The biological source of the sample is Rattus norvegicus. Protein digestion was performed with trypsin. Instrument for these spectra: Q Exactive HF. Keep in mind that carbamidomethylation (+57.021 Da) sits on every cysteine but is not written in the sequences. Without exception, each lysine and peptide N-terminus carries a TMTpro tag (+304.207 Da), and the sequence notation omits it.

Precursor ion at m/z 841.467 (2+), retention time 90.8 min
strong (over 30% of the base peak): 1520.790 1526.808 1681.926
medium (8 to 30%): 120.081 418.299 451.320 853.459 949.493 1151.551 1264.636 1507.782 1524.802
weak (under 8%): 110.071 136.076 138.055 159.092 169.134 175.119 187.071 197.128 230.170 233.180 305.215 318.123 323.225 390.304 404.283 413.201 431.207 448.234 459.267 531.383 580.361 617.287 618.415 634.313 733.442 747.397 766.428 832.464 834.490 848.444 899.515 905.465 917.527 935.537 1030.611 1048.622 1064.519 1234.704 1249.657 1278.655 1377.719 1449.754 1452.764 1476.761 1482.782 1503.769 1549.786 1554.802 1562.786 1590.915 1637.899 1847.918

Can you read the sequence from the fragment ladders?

The precursor ion at m/z 841.467 carries charge 2+, so its neutral mass is 1680.919 Da.

y ions read from the C-terminal end; the starting point is water plus a proton (19.018):
y1 175.119: +156.101 = R
y3 448.234: +273.115 = a gap that fits C(+57.02) + L/I, or S + W (order open)
y4 634.313: +186.079 = W
y5 747.397: +113.084 = L/I
y6 848.444: +101.047 = T
y7 949.493: +101.049 = T
y8 1064.519: +115.026 = D
y9 1151.551: +87.032 = S
y10 1264.636: +113.085 = L/I
Subtract the last y ion from the whole peptide (MH+): 417.29 = L/I with the terminal +304.21

b ions in order from the N-terminus, measured from a proton (1.007):
b1 418.299: +417.292 = L/I with the terminal +304.21
b2 531.383: +113.084 = L/I
b3 618.415: +87.032 = S
b4 733.442: +115.027 = D
b5 834.490: +101.048 = T
b6 935.537: +101.047 = T
b7 1048.622: +113.085 = L/I
b8 1234.704: +186.082 = W
What remains between the final b ion and the whole peptide (MH+, less water)? 429.21 = a gap that this step does not resolve

Result: LLSDTTLW<gap 273.115>R, incomplete where a mass is shown. Leu and Ile weigh the same, so both are written L.

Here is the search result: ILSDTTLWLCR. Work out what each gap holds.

273.115 = LC[Carbamidomethyl] (calculated 273.115)
Its calculated mass is 1680.919 Da, and the precursor gives 1680.919.

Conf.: 0.99
Fragment matches: 159.092 immonium W | 175.119 y1 | 305.215 cleaved tag | 318.123 y2-NH3 | 390.304 a1 | 418.299 b1 | 431.207 y3-NH3 | 448.234 y3 | 531.383 b2 | 617.287 y4-NH3 | 618.415 b3 | 634.313 y4 | 733.442 b4 | 747.397 y5 | 832.464 precursor-H2O++ | 834.490 b5 | 848.444 y6 | 917.527 b6-H2O | 935.537 b6 | 949.493 y7 | 1030.611 b7-H2O | 1048.622 b7 | 1064.519 y8 | 1151.551 y9 | 1234.704 b8 | 1264.636 y10 | 1681.926 precursor